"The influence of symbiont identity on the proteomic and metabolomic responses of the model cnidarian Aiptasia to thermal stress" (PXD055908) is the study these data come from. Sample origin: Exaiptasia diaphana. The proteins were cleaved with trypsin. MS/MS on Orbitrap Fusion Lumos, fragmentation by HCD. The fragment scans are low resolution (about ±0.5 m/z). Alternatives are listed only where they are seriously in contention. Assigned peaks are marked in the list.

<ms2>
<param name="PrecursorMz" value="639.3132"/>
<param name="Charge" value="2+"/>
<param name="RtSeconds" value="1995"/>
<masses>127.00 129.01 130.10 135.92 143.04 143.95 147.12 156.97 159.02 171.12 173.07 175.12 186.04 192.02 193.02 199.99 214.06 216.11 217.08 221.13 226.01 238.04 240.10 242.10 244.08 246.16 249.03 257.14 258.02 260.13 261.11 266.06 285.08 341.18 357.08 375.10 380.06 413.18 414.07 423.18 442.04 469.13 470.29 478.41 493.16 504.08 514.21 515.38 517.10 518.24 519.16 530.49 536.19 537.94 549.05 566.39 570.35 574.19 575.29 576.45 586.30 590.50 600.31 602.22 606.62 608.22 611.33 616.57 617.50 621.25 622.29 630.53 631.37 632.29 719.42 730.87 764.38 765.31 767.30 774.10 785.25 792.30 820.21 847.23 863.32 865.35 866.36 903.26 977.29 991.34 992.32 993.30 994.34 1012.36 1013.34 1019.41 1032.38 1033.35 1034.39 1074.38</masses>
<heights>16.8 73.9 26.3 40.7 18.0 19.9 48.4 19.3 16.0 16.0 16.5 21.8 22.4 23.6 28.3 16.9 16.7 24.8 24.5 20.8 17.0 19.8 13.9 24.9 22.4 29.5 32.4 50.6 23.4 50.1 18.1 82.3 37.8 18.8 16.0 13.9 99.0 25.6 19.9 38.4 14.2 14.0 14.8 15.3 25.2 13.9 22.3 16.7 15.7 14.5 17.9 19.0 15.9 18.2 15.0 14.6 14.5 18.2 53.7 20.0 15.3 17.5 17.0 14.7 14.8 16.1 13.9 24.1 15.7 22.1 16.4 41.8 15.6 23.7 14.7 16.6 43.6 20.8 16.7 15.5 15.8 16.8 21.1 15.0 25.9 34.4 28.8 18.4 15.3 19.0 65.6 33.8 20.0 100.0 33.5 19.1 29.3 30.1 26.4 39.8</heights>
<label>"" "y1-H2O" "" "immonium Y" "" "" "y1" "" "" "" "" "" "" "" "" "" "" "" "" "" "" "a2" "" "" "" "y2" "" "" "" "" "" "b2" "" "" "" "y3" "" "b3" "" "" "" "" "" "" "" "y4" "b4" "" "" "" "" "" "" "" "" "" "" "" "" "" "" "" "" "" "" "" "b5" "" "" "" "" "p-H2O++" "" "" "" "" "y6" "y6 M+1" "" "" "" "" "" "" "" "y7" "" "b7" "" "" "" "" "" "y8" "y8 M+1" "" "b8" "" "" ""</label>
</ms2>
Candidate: AH[+57.0215]FTPYEEVK
Assignment confidence: about even, 50%
Alternatives: [+57.0215]-AHFTPYEEVK (about even, 40%)
The fragments leave the site open.